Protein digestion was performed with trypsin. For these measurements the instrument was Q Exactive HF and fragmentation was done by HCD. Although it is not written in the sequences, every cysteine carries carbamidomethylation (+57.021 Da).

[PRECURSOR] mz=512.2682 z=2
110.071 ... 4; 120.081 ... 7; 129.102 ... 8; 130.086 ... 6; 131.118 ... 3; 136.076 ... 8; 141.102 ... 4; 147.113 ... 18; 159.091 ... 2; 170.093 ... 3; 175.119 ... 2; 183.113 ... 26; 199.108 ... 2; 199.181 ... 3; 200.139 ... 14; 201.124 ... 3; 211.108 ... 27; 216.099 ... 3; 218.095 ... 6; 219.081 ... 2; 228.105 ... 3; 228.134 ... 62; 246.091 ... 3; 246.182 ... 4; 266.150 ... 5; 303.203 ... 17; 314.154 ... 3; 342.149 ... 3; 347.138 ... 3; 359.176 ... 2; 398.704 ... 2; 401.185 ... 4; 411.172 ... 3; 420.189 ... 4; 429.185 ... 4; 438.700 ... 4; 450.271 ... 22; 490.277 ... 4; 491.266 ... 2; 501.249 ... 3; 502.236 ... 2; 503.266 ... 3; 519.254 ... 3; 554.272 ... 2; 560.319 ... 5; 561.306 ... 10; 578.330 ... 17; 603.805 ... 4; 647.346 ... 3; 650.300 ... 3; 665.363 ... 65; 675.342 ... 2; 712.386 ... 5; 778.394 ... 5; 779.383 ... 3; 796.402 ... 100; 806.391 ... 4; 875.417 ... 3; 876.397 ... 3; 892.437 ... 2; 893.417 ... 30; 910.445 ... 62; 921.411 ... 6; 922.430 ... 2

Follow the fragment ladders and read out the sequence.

The precursor appears at m/z 512.2682 with charge 2+; its neutral mass is 1022.522 Da.

The y ions, taken from the C-terminus, build up from water plus a proton (19.018):
y1 147.113: +128.095 = K
y2 246.182: +99.069 = V
y3 303.203: +57.021 = G
y4 450.271: +147.068 = F
y5 578.330: +128.059 = Q
y6 665.363: +87.033 = S
y7 796.402: +131.039 = M
y8 910.445: +114.043 = N
Beyond the last y ion, up to the whole peptide (MH+): 113.08 = L/I

b series read N-terminus first; origin at a proton (1.007):
b2 228.134: +227.127 = tentatively A + R, or L/I + N, or Q + V, order unknown
b3 359.176: +131.042 = M

Calculated mass 1022.522 Da; matched peptide LNMSQFGVK. Note that the steps do not separate L from I.

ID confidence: 99%
Matched peaks:
796.402 y7
665.363 y6
910.445 y8
228.134 b2
893.417 y8-NH3
211.108 b2-NH3
450.271 y4
147.113 y1
578.330 y5
303.203 y3
200.139 a2
561.306 y5-NH3
129.102 y1-H2O
120.081 F immonium
130.086 y1-NH3
218.095 internal-NM-CO
778.394 y7-H2O
246.182 y2
429.185 b4-NH3
420.189 internal-SQFG
342.149 b3-NH3
647.346 y6-H2O
246.091 internal-NM
216.099 internal-SQ
779.383 y7-NH3
503.266 precursor-H2O 2+
347.138 internal-MSQ
398.704 y7 2+
359.176 b3
892.437 y8-H2O
219.081 internal-MS